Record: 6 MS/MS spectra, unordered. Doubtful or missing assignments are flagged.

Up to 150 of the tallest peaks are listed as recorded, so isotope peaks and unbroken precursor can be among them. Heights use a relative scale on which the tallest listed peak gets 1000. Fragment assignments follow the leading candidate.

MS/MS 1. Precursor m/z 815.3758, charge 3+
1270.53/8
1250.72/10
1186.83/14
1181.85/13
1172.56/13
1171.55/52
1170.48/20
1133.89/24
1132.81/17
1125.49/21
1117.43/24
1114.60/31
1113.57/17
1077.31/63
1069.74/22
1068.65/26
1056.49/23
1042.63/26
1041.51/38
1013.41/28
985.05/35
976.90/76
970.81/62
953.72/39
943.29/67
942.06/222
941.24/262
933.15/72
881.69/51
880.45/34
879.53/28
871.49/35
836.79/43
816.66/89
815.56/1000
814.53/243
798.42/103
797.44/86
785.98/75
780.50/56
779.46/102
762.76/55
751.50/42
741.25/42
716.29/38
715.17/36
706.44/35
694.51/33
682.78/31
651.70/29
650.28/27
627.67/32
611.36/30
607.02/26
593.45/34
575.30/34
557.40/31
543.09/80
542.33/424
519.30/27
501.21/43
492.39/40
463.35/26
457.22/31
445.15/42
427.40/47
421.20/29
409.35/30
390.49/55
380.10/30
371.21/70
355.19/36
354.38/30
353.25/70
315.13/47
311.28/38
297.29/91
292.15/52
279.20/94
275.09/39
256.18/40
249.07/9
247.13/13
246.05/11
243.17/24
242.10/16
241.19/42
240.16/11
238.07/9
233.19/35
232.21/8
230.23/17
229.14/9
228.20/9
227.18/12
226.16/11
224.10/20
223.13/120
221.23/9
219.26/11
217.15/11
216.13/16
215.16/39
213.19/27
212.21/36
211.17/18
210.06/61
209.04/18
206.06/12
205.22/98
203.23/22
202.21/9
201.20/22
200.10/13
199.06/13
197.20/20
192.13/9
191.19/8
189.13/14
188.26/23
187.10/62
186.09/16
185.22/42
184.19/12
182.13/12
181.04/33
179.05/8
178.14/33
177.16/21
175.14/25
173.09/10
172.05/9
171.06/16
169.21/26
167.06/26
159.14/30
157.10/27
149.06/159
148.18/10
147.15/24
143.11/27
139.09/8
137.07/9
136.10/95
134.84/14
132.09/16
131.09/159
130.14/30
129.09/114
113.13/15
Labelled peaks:
- 147.15: y1 +K
- 275.09: y3 +GA
- 650.28: y5 +C[+125.0477]F
- 879.53: y8 +AAS
- 1170.48: y11 +GPH
- 785.98: y15 2+
- 941.24: y18 2+ +PNV
- 976.90: y19 2+ +A
- 292.15: b2 +YQ
- 421.20: b3 +E
- 492.39: b4 +A
- 129.09: y1-H2O
- 1041.51: b10-NH3
- 136.10: immonium Y
- 1042.63: b10-NH3 iso1
Assignment: YQEAAPNVANNTGPHAASC[+125.0477]FGAK via the M+1 peak
Probability correct: 0.65

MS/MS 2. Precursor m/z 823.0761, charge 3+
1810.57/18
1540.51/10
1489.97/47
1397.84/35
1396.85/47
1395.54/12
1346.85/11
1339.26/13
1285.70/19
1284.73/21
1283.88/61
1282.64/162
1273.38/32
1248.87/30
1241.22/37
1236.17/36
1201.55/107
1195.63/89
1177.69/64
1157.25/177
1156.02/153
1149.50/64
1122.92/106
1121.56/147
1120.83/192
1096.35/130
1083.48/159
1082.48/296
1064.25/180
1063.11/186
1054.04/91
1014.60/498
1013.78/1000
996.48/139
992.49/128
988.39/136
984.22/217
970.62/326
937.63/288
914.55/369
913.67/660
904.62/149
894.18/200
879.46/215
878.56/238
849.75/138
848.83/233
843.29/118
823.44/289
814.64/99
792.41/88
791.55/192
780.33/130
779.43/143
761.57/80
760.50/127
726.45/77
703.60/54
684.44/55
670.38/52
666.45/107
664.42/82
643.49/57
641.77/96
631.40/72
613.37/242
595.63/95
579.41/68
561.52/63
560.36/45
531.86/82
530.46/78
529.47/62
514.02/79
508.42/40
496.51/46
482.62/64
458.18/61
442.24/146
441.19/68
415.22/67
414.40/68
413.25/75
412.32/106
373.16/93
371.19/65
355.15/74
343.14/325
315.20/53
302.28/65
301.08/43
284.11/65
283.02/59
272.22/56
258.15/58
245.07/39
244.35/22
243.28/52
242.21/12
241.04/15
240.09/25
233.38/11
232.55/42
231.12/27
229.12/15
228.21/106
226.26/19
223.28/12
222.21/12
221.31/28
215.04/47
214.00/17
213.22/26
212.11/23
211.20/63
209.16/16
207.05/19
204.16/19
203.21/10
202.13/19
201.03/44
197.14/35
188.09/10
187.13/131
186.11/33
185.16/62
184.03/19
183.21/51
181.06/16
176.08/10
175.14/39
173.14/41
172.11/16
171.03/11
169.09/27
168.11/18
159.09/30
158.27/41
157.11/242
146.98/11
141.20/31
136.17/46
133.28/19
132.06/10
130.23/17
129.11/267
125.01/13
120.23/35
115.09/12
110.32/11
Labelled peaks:
- 175.14: y1 +R
- 173.14: y3 2+ +IG
- 458.18: y4 +I
- 412.32: y6 2+ +HC[+125.0477]
- 1082.48: y9 +SGD
- 1195.63: y10 +L
- 1282.64: y11 +S
- 641.77: y11 2+
- 791.55: y14 2+ +SVI
- 848.83: y15 2+ +D
- 913.67: y16 2+ +E
- 1013.78: y18 2+ +SI
- 1063.11: y19 2+ +V
- 1120.83: y20 2+ +D
- 1156.02: y21 2+ +A
- 157.11: b2 +GV
- 228.21: b3 +A
- 343.14: b4 +D
- 442.24: b5 +V
- 904.62: y16-H2O 2+
- 684.44: b14-H2O 2+
- 996.48: b19-H2O 2+
- 129.11: a2
- 315.20: a4
- 1083.48: y9 iso1
Assignment: GVADVSIEDSVISLSGDHC[+125.0477]IIGR
Probability correct: 0.90

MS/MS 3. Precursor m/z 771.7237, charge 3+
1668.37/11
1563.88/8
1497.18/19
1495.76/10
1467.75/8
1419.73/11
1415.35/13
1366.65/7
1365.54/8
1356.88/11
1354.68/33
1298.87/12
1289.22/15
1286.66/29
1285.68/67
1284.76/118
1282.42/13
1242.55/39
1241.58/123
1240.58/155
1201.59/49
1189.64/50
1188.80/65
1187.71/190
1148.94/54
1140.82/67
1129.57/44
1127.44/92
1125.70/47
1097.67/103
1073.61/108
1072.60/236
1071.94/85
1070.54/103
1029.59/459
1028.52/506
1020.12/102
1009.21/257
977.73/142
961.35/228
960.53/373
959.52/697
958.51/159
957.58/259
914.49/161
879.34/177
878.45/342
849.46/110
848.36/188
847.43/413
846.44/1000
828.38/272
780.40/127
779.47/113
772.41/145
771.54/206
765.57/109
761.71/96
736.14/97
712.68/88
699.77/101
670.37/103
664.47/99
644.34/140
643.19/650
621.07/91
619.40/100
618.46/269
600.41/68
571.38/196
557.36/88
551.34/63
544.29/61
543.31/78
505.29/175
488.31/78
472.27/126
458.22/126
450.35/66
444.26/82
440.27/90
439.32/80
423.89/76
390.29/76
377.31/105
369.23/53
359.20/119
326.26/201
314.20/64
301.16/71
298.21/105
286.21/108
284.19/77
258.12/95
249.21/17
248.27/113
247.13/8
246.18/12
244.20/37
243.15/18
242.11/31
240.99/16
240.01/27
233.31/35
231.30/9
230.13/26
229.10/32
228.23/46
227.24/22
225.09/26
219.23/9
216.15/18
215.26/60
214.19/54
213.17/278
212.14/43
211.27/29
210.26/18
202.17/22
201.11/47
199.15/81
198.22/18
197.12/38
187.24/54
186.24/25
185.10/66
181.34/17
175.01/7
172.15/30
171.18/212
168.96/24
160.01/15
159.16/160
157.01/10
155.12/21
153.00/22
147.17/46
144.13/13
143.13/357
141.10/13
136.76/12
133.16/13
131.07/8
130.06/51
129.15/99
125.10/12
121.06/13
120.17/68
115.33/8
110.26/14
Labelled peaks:
- 147.17: y1 +K
- 248.27: y2 +T
- 377.31: y3 +E
- 505.29: y4 +Q
- 618.46: y5 +L
- 846.44: y6 +C[+125.0477]
- 423.89: y6 2+
- 959.52: y7 +L
- 1072.60: y8 +I
- 1187.71: y9 +D
- 1284.76: y10 +P
- 643.19: y10 2+
- 1071.94: y17 2+
- 171.18: b2 +GL
- 286.21: b3 +D
- 472.27: b4 +W
- 571.38: b5 +V
- 828.38: b7 +KE
- 957.58: b8 +E
- 1028.52: b9 +A
- 1125.70: b10 +P
- 1240.58: b11 +D
- 621.07: b11 2+
- 129.15: y1-H2O
- 359.20: y3-H2O
- 488.31: y4-NH3
- 600.41: y5-H2O
- 143.13: a2
- 258.12: a3
- 444.26: a4
- 543.31: a5
- 765.57: parent-H2O 3+
- 159.16: immonium W
- 619.40: y5 iso1
- 847.43: y6 iso1
- 958.51: b8 iso1
- 960.53: y7 iso1
- 1073.61: y8 iso1
- 1188.80: y9 iso1
- 1241.58: b11 iso1
- 1285.68: y10 iso1
Assignment: GLDWVKEEAPDILC[+125.0477]LQETK via the M+1 peak
Probability correct: 0.90

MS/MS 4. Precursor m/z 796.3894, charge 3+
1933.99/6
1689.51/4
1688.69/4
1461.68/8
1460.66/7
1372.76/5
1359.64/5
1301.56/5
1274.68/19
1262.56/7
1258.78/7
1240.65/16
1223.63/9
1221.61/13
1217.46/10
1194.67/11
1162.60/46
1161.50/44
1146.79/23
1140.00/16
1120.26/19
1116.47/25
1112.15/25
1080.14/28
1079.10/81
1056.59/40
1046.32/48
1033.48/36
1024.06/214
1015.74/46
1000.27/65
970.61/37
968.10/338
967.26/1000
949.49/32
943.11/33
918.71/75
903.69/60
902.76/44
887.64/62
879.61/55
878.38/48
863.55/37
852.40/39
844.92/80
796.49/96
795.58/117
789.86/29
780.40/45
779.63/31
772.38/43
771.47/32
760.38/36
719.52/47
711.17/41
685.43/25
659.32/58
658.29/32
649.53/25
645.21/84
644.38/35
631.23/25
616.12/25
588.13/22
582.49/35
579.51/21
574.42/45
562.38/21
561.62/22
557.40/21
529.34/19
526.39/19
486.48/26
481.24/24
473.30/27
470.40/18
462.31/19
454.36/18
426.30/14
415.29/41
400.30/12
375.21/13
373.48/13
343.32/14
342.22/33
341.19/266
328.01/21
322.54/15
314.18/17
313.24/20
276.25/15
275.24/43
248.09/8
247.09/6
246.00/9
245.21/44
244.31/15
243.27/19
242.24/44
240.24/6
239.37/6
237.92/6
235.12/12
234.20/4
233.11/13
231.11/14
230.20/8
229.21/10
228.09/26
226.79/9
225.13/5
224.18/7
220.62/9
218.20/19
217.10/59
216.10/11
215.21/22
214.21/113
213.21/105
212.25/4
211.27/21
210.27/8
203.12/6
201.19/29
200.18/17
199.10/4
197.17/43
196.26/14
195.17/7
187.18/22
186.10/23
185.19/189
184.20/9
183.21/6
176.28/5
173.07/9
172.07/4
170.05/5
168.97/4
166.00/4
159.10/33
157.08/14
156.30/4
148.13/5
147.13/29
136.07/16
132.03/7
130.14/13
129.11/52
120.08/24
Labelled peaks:
- 147.13: y1 +K
- 275.24: y2 +K
- 574.42: y4 +WI
- 1161.50: y8
- 844.92: y12 2+
- 918.71: y13 2+ +F
- 967.26: y14 2+ +P
- 645.21: y14 3+
- 213.21: b2 +IV
- 341.19: b3 +Q
- 1056.59: b16 2+
- 185.19: a2
- 313.24: a3
- 120.08: immonium F
- 159.10: immonium W
Assignment: IVQIPFC[+125.0477]GEIDC[+125.0477]EDWIKK via the M+1 peak
Probability correct: 0.90

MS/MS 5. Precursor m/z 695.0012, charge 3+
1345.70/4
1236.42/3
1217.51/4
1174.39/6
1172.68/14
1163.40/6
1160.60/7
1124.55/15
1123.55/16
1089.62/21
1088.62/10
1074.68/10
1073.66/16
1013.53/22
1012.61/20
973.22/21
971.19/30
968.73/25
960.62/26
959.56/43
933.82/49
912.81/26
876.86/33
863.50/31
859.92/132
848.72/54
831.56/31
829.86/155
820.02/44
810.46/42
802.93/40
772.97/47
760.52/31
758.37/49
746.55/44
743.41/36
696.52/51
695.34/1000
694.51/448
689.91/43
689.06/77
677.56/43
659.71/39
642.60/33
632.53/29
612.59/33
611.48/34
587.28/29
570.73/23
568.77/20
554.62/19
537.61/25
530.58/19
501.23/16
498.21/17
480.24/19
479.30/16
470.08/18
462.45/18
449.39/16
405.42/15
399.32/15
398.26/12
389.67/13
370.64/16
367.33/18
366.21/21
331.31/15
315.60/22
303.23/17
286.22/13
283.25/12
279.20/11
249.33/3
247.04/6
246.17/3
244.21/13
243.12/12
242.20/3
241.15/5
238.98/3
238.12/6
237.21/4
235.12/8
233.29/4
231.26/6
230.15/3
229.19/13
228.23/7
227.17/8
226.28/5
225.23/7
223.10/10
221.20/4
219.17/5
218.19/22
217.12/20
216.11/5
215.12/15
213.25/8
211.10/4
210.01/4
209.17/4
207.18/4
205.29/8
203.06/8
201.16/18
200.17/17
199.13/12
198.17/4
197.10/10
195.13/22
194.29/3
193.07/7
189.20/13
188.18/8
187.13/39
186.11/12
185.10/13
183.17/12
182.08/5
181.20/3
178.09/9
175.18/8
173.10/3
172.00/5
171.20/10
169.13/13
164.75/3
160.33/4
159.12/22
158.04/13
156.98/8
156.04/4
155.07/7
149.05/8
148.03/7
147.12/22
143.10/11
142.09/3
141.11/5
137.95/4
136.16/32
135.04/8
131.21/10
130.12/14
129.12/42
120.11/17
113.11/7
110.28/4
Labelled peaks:
- 147.12: y1 +K
- 218.19: y2 +A
- 331.31: y3 +L
- 959.56: y8
- 480.24: y8 2+
- 1088.62: y9 +E
- 973.22: y16 2+
- 366.21: b2 +HC[+125.0477]
- 479.30: b3 +I
- 405.42: b6 2+ +MQA
- 462.45: b7 2+ +N
- 498.21: b8 2+ +A
- 1123.55: b9 +E
- 820.02: b13 2+
- 876.86: b14 2+ +I
- 968.73: b16 2+ +LA
- 129.12: y1-H2O
- 200.17: y2-H2O
- 201.16: y2-NH3
- 689.06: parent-H2O 3+
- 136.16: immonium Y
- 960.62: y8 iso1
Assignment: HC[+125.0477]IMQANAEYHQSILAK via the M+1 peak
Probability correct: 0.60
Competing matches: HC[+125.0477]IMQ[+0.9840]ANAEYHQSILAK (prob. 0.20); HC[+125.0477]IMQAN[+0.9840]AEYHQSILAK (prob. 0.10)
Deamidation and a 13C precursor both add about 1 Da.

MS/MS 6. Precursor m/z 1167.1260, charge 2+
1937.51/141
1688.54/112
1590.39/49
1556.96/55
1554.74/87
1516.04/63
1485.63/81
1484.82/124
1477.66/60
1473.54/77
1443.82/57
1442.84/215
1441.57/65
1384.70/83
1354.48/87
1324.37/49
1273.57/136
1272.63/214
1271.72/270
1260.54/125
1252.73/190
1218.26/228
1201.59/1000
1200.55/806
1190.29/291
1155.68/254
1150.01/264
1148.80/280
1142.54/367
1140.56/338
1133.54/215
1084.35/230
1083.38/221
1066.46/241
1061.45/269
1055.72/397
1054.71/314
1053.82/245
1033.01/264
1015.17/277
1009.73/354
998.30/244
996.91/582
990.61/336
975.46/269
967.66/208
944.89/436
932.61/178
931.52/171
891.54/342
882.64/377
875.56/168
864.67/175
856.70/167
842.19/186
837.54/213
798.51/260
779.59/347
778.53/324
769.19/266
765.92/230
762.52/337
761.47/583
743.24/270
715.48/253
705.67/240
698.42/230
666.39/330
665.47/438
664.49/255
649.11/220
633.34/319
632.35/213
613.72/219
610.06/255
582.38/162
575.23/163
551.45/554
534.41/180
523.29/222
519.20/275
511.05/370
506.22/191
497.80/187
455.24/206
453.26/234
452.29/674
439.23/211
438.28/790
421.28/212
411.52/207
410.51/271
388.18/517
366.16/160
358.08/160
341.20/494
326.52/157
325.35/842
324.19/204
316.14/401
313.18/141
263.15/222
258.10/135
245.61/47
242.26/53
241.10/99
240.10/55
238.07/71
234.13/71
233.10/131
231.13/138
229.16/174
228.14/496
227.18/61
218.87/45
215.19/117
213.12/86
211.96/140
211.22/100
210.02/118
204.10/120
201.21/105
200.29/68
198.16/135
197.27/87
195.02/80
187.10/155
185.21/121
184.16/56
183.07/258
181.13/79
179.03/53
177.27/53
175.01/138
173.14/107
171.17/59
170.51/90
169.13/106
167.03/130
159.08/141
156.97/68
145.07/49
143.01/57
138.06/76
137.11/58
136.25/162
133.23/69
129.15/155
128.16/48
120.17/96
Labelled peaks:
- 204.10: y2 +GK
- 388.18: y4 +PS
- 519.20: y5 +M
- 633.34: y6 +N
- 1200.55: y10
- 1271.72: y11 +A
- 1384.70: y12 +L
- 1441.57: y13 +G
- 1554.74: y14 +I
- 996.91: y18 2+
- 228.14: b2 +LN
- 341.20: b3 +L
- 438.28: b4 +P
- 551.45: b5 +I
- 665.47: b6 +N
- 778.53: b7 +I
- 891.54: b8 +I
- 129.15: y1-H2O
- 187.10: y2-NH3
- 324.19: b3-NH3
- 421.28: b4-NH3
- 534.41: b5-NH3
- 761.47: b7-NH3
- 931.52: b9-NH3
- 200.29: a2
- 313.18: a3
- 523.29: a5
- 439.23: b4 iso1
- 762.52: b7-NH3 iso1
- 1272.63: y11 iso1
Assignment: LNLPINIIGLAPLC[+125.0477]ENMPSGK via the M+1 peak
Probability correct: 0.90

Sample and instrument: Biological source: Homo sapiens. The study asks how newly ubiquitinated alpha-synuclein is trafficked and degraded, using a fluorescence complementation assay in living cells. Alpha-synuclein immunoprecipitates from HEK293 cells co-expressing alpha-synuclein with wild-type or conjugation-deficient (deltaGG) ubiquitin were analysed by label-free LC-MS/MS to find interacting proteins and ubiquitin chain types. Digestion protease: trypsin. MS2 resolution: low (0.5 m/z tolerance).